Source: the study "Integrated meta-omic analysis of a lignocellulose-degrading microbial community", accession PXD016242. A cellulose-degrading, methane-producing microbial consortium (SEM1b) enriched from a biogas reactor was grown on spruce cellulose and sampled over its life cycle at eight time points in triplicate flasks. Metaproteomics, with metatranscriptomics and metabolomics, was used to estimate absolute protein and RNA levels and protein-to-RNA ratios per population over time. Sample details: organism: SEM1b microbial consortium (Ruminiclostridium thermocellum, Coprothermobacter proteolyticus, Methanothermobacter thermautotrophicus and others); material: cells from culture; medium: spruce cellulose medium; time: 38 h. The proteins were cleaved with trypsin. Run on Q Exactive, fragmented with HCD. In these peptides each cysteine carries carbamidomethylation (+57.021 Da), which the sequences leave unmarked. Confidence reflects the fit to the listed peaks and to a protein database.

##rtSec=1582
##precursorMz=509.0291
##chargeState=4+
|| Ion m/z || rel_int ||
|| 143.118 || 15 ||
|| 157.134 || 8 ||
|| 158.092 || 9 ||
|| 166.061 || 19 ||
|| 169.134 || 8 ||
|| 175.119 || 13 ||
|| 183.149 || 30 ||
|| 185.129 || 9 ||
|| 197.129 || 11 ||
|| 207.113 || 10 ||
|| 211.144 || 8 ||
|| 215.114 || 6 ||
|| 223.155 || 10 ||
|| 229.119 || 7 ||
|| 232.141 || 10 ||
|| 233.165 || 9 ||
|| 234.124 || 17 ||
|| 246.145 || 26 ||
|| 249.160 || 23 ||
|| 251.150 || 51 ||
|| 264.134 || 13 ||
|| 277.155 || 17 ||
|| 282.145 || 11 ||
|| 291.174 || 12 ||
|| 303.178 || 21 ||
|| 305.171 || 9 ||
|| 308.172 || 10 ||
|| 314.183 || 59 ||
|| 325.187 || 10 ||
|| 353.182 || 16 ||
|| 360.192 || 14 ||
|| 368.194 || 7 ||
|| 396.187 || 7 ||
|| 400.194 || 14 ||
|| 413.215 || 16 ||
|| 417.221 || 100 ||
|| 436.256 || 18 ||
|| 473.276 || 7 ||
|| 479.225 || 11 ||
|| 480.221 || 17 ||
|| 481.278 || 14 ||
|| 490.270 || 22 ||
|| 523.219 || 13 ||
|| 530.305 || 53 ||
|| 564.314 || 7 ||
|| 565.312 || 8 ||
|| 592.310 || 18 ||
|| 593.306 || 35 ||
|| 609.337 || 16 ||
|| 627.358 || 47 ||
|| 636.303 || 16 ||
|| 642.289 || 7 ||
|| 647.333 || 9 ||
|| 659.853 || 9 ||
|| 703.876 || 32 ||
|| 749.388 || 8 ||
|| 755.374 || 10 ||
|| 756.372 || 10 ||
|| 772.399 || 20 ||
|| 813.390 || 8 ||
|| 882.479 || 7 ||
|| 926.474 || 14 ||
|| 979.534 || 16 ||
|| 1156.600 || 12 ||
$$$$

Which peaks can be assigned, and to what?
- 175.119: y1
- 232.141: y2
- 303.178: y3
- 417.221: y4
- 530.305: y5
- 627.358: y6
- 314.183: y6²⁺
- 882.479: y9
- 979.534: y10
- 490.270: y10²⁺
- 251.150: b2
- 308.172: b3
- 480.221: b5
- 593.306: b6
- 756.372: b7
- 813.390: b8
- 926.474: b9
- 703.876: b14²⁺
- 158.092: y1-NH3
- 215.114: y2-NH3
- 400.194: y4-NH3
- 223.155: a2
- 565.312: a6
- 183.149: int(PL-CO)
- 211.144: int(PL)
- 249.160: int(LY-CO)
- 264.134: int(PPS-H2O)
- 277.155: int(LY)
- 282.145: int(PPS)
- 325.187: int(PLN)
- 353.182: int(PPSA)

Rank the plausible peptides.
IHGN(deam)GLYGLKPPSAPLNAGR, strong, 95%

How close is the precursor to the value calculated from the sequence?
We calculate m/z 509.0286, so the error is +0.9 ppm.

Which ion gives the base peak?
The peak at m/z 417.221 is assigned to y4, which represents the last 4 residues (NAGR), charge 1+.